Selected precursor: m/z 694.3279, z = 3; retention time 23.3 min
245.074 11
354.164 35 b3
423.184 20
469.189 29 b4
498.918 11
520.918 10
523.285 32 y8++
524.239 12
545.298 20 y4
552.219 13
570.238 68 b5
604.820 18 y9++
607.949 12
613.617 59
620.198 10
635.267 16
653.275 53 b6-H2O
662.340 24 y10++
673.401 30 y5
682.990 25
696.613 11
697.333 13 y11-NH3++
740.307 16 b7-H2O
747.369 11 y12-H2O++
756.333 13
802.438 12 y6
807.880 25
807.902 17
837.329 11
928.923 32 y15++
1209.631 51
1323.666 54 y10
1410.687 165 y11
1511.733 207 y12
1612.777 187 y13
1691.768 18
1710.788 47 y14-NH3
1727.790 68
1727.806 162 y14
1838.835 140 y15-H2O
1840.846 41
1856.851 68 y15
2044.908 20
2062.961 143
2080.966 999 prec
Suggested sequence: [Gln->pyro-Glu]-QIEDTTSDYDKEKLQER (near certain)
Calculated mass: 2079.9597 Da
Bond coverage: 11 of 16
Taxon: Caulobacter vibrioides
Precursor neutral mass: 2079.962 Da
Order taken from the database: Q1-I2, D10-K11, L14-R17

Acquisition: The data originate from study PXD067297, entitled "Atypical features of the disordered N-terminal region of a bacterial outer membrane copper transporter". organism=Caulobacter vibrioides NA1000. Sample conditions: strain: NA1000; medium: PYE. Digestion protease: trypsin. Mass spectrometer used: timsTOF Pro.